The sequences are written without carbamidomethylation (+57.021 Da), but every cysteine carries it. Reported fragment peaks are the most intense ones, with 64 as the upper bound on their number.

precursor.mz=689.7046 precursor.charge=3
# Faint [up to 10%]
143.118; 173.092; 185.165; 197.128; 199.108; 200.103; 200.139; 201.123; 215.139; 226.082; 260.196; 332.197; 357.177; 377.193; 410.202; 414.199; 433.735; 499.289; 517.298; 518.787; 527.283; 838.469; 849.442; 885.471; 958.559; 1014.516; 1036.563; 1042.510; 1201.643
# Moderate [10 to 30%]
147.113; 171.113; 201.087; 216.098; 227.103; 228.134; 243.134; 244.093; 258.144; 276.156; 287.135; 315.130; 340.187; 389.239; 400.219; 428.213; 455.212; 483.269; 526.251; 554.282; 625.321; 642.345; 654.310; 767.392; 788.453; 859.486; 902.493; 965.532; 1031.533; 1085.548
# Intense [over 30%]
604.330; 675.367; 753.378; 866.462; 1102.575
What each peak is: y1 +K at 147.11; y2 +E at 276.16; y3 +L at 389.24; y4 +Q at 517.30; y5 +S at 604.33; y6 +A at 675.37; y7 +I at 788.45; y8 +N at 902.49; y9 +E at 1031.53; y10 +A at 1102.58; y11 +V at 1201.64; b2 +VP at 197.13; b5 +ELD at 554.28; b6 +A at 625.32; b7 +Q at 753.38; b8 +I at 866.46; b9 +V at 965.53; b10 +A at 1036.56; y2-H2O at 258.14; y4-H2O at 499.29; y8-NH3 at 885.47; y9-NH3 at 1014.52; y10-NH3 at 1085.55; b8-NH3 at 849.44; a8 at 838.47; int. VA-CO at 143.12; int. VA at 171.11; int. AE-CO at 173.09; int. PE-CO at 199.11; int. AQ at 200.10; int. NI-CO at 200.14; int. AE at 201.09; int. EL-CO at 215.14; int. SQ at 216.10; int. EN-H2O at 226.08; int. PE at 227.10; int. NI at 228.13; int. EL at 243.13; int. EN at 244.09; int. ASQ at 287.14; int. DAQ at 315.13; int. PEL at 340.19; int. ENI at 357.18; int. IASQ at 400.22; int. VAEN at 414.20; int. LDAQ at 428.21; int. PELD at 455.21; int. PELDA at 526.25; int. PELDAQ at 654.31
Likeliest peptide: VPELDAQIVAENIASQLEK, firm, 99%
Modified residues: none | Elemental formula: C90H151N23O32 | Precursor error: +1.2 ppm | Intensity explained: 87% | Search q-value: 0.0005 | Source protein: Small ribosomal subunit protein uS3 (rpsC, A3DJH8) | Location: 108-126 | Taxon: Acetivibrio thermocellus | Precursor neutral mass: 2066.092 Da

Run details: Experimental condition: organism: SEM1b microbial consortium (Ruminiclostridium thermocellum, Coprothermobacter proteolyticus, Methanothermobacter thermautotrophicus and others); material: cells from culture; medium: spruce cellulose medium; time: 13 h. The enzyme used for digestion was trypsin. Fragmentation was carried out by HCD, with Q Exactive as the instrument.